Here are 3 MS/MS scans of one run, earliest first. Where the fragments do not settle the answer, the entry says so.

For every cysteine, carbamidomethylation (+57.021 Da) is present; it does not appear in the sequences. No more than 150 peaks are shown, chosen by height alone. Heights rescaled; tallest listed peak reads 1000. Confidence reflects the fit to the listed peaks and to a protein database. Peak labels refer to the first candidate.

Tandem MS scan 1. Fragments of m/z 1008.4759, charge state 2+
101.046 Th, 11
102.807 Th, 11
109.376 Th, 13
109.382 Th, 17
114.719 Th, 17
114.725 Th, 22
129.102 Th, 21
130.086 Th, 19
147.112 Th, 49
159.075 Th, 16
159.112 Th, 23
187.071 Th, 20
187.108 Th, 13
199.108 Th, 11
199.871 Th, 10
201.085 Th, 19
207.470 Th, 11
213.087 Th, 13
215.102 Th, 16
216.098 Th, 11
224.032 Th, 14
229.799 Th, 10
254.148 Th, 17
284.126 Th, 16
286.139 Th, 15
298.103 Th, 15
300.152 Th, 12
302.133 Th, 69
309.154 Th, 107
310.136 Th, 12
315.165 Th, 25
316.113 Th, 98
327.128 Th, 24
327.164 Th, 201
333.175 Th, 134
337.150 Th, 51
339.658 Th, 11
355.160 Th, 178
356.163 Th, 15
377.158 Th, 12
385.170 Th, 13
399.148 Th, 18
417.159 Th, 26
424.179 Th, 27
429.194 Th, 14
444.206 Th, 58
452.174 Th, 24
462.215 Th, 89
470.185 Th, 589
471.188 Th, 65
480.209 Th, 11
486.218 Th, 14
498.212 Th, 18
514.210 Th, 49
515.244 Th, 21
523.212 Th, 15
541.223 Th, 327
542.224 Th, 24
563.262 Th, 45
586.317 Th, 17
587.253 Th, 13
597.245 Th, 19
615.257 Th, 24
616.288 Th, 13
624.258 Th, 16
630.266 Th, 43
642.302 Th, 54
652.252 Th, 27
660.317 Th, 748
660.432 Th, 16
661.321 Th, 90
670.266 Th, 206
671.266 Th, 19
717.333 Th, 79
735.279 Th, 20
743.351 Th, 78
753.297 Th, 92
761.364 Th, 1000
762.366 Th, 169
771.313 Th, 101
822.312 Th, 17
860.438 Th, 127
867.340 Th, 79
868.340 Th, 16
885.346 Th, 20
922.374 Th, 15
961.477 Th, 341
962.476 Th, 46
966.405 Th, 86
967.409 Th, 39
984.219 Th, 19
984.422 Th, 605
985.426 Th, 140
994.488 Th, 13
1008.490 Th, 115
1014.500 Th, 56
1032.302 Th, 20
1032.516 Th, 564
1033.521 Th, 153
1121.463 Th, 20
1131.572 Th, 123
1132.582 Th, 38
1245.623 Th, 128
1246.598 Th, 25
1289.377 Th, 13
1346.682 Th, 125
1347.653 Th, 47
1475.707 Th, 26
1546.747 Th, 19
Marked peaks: 147.112 -> y1; 333.175 -> y3; 462.215 -> y4; 563.262 -> y5; 660.317 -> y6; 761.364 -> y7; 860.438 -> y8; 961.477 -> y9; 1032.516 -> y10; 1131.572 -> y11; 1245.623 -> y12; 1346.682 -> y13; 1475.707 -> y14; 1546.747 -> y15; 187.071 -> b2; 355.160 -> b4; 470.185 -> b5; 541.223 -> b6; 670.266 -> b7; 771.313 -> b8; 885.346 -> b9; 984.422 -> b10; 129.102 -> y1-H2O; 130.086 -> y1-NH3; 315.165 -> y3-H2O; 444.206 -> y4-H2O; 642.302 -> y6-H2O; 743.351 -> y7-H2O; 1014.500 -> y10-H2O; 337.150 -> b4-H2O; 452.174 -> b5-H2O; 523.212 -> b6-H2O; 652.252 -> b7-H2O; 753.297 -> b8-H2O; 867.340 -> b9-H2O; 966.405 -> b10-H2O; 159.075 -> a2; 327.164 -> a4; 187.108 -> int VD-CO; 199.108 -> int TP; 201.085 -> int AE; 215.102 -> int VD; 216.098 -> int TN; 286.139 -> int VDA; 298.103 -> int DAE-H2O; 300.152 -> int TPT; 302.133 -> int AET; 316.113 -> int DAE; 385.170 -> int PTEG; 417.159 -> int DAET; 429.194 -> int TPTE; 514.210 -> int PTEGE; 356.163 -> b4 M+1; 471.188 -> b5 M+1; 542.224 -> b6 M+1; 661.321 -> y6 M+1; 671.266 -> b7 M+1; 762.366 -> y7 M+1; 868.340 -> b9-H2O M+1; 962.476 -> y9 M+1; 967.409 -> b10-H2O M+1; 985.426 -> b10 M+1; 1033.521 -> y10 M+1; 1132.582 -> y11 M+1
Putative peptide: EGS[Dehydrated]VDAETNVATVTPTEGEK
Posterior probability: 0.55
Alternative assignments: EGSVD[Dehydrated]AETNVATVTPTEGEK, 0.15; E[Dehydrated]GSVDAETNVATVTPTEGEK, 0.15
The site of the modification is ambiguous.

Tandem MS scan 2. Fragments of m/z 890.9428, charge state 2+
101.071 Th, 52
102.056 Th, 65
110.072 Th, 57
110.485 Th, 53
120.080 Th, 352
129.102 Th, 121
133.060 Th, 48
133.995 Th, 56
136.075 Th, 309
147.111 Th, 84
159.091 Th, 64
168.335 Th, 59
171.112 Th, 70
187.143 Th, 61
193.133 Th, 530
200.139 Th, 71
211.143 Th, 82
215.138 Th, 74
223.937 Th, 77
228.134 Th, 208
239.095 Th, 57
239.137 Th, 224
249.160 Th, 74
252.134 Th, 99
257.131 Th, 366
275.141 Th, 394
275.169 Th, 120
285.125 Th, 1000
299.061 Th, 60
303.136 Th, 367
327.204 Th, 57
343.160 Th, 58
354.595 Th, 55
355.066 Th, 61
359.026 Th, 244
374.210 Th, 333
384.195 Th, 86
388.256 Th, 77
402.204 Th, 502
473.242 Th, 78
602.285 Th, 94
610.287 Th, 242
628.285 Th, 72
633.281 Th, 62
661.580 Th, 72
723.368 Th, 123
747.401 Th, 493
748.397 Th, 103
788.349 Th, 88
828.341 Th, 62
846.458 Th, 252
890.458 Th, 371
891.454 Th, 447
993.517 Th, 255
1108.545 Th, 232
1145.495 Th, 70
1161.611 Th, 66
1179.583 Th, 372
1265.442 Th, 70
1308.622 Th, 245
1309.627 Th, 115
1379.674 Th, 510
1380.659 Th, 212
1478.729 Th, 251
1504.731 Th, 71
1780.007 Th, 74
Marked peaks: 147.111 -> y1; 275.169 -> y2; 388.256 -> y3; 747.401 -> y7; 846.458 -> y8; 993.517 -> y9; 1108.545 -> y10; 1179.583 -> y11; 1308.622 -> y12; 1379.674 -> y13; 1478.729 -> y14; 303.136 -> b2; 402.204 -> b3; 473.242 -> b4; 602.285 -> b5; 788.349 -> b7; 129.102 -> y1-H2O; 1161.611 -> y11-H2O; 239.137 -> b2-CH4SO; 285.125 -> b2-H2O; 384.195 -> b3-H2O; 275.141 -> a2; 374.210 -> a3; 171.112 -> int VA; 101.071 -> imm. Q; 102.056 -> imm. E; 120.080 -> imm. F; 1309.627 -> y12 M+1
Putative peptide: [Acetyl]-M[Oxidation]IVAEADFVGSSQLQK
Posterior probability: 0.70
Alternative assignments: other, 0.30

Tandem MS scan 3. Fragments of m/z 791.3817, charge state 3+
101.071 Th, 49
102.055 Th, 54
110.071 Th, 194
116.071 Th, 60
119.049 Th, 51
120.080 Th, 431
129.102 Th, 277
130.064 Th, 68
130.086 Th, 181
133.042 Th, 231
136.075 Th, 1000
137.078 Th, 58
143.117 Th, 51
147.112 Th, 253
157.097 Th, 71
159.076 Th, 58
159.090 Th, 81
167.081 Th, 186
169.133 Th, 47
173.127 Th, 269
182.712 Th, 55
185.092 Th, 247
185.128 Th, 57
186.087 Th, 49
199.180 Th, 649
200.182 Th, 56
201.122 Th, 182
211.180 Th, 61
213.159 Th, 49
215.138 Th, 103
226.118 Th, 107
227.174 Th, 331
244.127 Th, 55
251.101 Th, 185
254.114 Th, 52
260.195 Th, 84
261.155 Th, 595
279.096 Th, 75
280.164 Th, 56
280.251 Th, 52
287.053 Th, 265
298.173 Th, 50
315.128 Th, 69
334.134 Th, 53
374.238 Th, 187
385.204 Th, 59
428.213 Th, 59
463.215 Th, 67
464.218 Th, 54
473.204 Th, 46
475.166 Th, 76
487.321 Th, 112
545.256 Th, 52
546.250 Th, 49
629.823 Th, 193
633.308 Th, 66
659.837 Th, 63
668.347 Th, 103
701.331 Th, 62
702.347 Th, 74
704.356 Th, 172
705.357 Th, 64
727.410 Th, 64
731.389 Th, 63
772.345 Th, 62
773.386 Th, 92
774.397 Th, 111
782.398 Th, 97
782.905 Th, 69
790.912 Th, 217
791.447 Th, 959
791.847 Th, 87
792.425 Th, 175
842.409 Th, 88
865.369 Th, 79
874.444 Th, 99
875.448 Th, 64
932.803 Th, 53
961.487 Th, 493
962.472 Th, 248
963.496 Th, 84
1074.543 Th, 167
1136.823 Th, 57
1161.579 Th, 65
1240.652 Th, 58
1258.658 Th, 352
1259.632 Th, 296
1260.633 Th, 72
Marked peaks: 147.112 -> y1; 261.155 -> y2; 374.238 -> y3; 487.321 -> y4; 731.389 -> y6; 874.444 -> y7; 961.487 -> y8; 1161.579 -> y10; 1258.658 -> y11; 629.823 -> y11^2; 227.174 -> b2; 704.356 -> b7; 129.102 -> y1-H2O; 130.086 -> y1-NH3; 244.127 -> y2-NH3; 1240.652 -> y11-H2O; 199.180 -> a2; 157.097 -> int SP-CO; 167.081 -> int SP-H2O; 173.127 -> int SI-CO; 185.092 -> int SP; 201.122 -> int SI; 251.101 -> int YS; 279.096 -> int YD; 280.164 -> int PSI-H2O; 298.173 -> int PSI; 315.128 -> int DAGA; 385.204 -> int SPSI; 463.215 -> int IYDA; 475.166 -> int SE[Methyl]ED; 102.055 -> imm. E; 133.042 -> imm. C(cam); 136.075 -> imm. Y; 137.078 -> imm. Y M+1; 200.182 -> a2 M+1; 705.357 -> b7 M+1; 875.448 -> y7 M+1
Putative peptide: IIYDAGACYSPSISE[Methyl]EDLINK
Posterior probability: 0.85
Alternative assignments: other, 0.15

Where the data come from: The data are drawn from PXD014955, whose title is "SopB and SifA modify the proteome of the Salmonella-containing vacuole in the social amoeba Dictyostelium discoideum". Species in the dataset: Dictyostelium discoideum and Salmonella enterica subsp. enterica serovar Typhimurium str. 14028S. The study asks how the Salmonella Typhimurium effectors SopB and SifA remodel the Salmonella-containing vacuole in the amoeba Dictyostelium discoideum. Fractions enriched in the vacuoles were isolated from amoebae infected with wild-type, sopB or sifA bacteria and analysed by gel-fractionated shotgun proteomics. Sample conditions: fraction: gel slice 7. The digest was prepared with trypsin. Acquisition: HCD on Q Exactive.